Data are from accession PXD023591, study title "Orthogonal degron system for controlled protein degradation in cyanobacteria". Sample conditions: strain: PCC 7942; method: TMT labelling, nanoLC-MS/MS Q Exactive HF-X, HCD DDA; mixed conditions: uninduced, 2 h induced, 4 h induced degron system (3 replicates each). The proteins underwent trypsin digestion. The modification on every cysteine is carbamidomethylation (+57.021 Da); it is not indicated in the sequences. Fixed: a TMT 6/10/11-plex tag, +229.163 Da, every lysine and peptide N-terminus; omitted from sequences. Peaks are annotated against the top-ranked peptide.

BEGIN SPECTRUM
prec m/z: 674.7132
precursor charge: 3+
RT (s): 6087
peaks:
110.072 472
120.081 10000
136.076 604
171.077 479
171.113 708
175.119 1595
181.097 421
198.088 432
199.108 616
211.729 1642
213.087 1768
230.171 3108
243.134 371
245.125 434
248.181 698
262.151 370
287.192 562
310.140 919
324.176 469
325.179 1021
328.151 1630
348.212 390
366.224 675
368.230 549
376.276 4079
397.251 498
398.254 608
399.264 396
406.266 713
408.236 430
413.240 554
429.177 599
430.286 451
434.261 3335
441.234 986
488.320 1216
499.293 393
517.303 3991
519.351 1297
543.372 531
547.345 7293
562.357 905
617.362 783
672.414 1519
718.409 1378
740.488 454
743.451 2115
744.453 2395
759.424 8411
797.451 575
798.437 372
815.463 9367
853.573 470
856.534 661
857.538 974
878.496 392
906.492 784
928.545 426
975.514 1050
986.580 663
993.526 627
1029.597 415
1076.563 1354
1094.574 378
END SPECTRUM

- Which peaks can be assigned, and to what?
  120.081 is immonium F | 815.463 is y(7) | 759.424 is b(5) | 547.345 is b(3) | 434.261 is b(2) | 230.171 is whole tag | 213.087 is internal-PD | 328.151 is internal-PTE | 175.119 is y(1) | 718.409 is y(6) | 1076.563 is b(8)-H2O | 519.351 is a(3) | 488.320 is y(4) | 975.514 is b(7)-H2O | 441.234 is internal-IPTE | 310.140 is internal-PTE-H2O | 906.492 is b(6) | 617.362 is y(5) | 406.266 is a(2) | 171.113 is internal-PT-CO | 993.526 is b(7) | 199.108 is internal-PT | 797.451 is y(7)-H2O | 287.192 is b(1) | 413.240 is internal-TIPT | 245.125 is y(2)-NH3 | 408.236 is y(7)^2 | 928.545 is y(8) | 181.097 is internal-PT-H2O | 1029.597 is y(9) | 878.496 is a(6) | 1094.574 is b(8) | 798.437 is y(7)-NH3 | 243.134 is internal-EI | 262.151 is y(2)

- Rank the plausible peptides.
  GFLPDFSTIPTEILSR
Confidence in the match: almost certain
Not ruled out: -

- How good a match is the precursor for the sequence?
  With a calculated m/z of 674.7085, the error comes to +7.0 ppm.

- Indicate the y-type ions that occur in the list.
  y1, y2, y4, y5, y6, y7, y8 and y9.

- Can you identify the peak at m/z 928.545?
  At m/z 928.545 the ion is y(8), which denotes the last 8 residues (IPTEILSR), charge 1+.